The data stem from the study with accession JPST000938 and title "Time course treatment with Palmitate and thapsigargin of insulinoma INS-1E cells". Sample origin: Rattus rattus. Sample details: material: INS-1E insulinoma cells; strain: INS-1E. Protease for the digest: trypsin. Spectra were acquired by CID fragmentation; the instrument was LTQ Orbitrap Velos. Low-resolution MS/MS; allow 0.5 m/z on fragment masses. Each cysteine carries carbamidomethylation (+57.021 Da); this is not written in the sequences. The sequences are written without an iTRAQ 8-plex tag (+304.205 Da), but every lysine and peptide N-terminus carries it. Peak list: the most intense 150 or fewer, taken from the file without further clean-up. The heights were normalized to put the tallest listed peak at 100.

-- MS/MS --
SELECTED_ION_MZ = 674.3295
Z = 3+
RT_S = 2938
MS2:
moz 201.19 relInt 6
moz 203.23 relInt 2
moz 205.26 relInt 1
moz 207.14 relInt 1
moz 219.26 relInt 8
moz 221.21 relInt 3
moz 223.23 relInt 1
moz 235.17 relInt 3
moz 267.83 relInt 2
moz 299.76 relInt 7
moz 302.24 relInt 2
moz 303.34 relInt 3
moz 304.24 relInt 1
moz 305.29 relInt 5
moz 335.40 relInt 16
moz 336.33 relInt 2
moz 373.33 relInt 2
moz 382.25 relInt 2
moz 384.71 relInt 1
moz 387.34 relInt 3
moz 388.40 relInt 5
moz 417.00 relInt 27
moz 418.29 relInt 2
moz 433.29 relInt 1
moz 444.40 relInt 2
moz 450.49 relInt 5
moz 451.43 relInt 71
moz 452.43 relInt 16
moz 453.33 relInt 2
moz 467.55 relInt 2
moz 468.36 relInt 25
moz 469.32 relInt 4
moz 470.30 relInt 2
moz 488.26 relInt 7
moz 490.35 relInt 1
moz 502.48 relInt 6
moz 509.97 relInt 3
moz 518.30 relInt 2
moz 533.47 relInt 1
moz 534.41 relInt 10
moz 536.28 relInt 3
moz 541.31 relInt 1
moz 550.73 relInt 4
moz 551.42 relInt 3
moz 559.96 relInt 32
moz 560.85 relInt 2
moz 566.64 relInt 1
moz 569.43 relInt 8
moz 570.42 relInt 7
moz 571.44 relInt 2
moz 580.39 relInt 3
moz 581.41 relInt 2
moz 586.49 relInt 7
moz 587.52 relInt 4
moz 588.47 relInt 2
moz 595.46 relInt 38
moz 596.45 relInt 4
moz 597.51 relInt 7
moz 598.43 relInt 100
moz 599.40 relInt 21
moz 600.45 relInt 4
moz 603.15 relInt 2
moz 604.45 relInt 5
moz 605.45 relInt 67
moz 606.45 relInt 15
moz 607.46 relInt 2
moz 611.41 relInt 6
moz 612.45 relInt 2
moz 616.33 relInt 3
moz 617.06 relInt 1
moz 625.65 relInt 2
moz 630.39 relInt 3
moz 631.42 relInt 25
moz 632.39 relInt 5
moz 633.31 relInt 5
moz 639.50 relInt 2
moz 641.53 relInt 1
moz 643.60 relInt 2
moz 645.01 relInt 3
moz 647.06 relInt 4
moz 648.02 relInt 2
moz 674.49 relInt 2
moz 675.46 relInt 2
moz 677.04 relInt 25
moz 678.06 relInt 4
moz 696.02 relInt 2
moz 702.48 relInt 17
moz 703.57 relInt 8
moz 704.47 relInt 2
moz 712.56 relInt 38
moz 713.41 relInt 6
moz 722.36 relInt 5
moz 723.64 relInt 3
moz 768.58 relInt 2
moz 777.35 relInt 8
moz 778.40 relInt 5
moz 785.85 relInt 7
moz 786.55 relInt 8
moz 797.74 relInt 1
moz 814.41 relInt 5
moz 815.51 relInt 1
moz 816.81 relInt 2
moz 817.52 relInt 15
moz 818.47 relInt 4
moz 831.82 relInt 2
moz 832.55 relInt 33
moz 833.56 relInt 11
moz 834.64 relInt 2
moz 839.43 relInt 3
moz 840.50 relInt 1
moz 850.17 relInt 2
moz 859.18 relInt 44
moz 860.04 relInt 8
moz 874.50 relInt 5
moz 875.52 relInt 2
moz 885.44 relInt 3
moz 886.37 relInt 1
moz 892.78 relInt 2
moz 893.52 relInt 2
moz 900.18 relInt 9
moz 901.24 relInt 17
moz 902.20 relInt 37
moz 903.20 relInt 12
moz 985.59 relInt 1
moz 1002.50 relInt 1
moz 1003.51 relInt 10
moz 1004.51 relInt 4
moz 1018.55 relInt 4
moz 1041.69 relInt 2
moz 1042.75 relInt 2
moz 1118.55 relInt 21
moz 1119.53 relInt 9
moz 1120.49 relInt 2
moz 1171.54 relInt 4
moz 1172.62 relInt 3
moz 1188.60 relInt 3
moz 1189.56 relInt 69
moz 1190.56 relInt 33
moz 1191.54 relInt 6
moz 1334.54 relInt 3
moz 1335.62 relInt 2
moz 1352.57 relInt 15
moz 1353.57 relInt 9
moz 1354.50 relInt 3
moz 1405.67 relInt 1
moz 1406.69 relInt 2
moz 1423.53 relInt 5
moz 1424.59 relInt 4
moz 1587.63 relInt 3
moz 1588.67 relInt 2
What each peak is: 451.43 [y1 +K] | 598.43 [y2 +M[Oxidation]] | 299.76 [y2^2] | 335.40 [y3^2 +A] | 832.55 [y4 +Y] | 417.00 [y4^2] | 1018.55 [y6 +DA] | 509.97 [y6^2] | 696.02 [y10^2] | 468.36 [b1 +Y] | 631.42 [b2 +Y] | 702.48 [b3 +A] | 817.52 [b4 +D] | 874.50 [b5 +G] | 1003.51 [b6 +E] | 1118.55 [b7 +D] | 559.96 [b7^2] | 1189.56 [b8 +A] | 595.46 [b8^2] | 1352.57 [b9 +Y] | 677.04 [b9^2] | 712.56 [b10^2 +A] | 580.39 [y2-H2O] | 452.43 [y1 13C] | 469.32 [b1 13C] | 599.40 [y2 13C] | 632.39 [b2 13C] | 703.57 [b3 13C] | 818.47 [b4 13C] | 833.56 [y4 13C] | 875.52 [b5 13C] | 1004.51 [b6 13C] | 1119.53 [b7 13C] | 1190.56 [b8 13C] | 1353.57 [b9 13C]
Sequences that fit:
1. YYADGEDAYAM[Oxidation]K (high)
Modified residues: oxidation on M11
Calculated mass: 2019.9709 Da
Precursor mass error: -2.1 ppm
Intensity explained: 57%
Cleavages seen: 11 of 11
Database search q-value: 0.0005
Neutral mass: 2019.967 Da
Stretches of unproven order: none